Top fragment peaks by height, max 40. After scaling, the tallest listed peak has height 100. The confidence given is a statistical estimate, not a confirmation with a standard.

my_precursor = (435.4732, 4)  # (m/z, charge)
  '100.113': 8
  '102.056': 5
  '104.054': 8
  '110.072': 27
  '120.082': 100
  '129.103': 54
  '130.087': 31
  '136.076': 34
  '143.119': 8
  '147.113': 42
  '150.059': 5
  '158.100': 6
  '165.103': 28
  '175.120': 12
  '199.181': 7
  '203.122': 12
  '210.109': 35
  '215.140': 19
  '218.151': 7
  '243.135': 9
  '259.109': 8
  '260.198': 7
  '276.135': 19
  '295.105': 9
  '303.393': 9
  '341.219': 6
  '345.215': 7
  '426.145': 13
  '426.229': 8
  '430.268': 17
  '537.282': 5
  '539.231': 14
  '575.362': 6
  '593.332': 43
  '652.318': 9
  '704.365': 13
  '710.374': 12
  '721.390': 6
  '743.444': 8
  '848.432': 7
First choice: LEGTKDFTHGETYIK
Posterior probability: 90%
Molecular formula: C78H119N19O26; Theoretical neutral mass: 1737.8574 Da; Matched intensity: 50%; Cleavages seen: 4 of 14; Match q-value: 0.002; Species: Drosophila melanogaster
Peak labels:
* 102.056 = imm(E)
* 110.072 = imm(H)
* 120.082 = imm(F)
* 129.103 = y1-H2O+
* 130.087 = y1-NH3+
* 136.076 = imm(Y)
* 147.113 = y1+
* 215.140 = a2+
* 243.135 = b2+
* 260.198 = y2+
* 710.374 = y6+

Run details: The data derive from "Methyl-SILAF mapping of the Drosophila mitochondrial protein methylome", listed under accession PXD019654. Organism: Drosophila melanogaster. The study maps mitochondrial protein methylation in Drosophila larvae using stable isotope labelling of amino acids in flies (methyl-SILAF) on holidic food. These runs appear to test whether folate species contribute methyl groups to proteins: larvae were fed heavy-labelled serine and total lysates were compared with a background run. Cleaved with trypsin. Precursor fragmentation: HCD.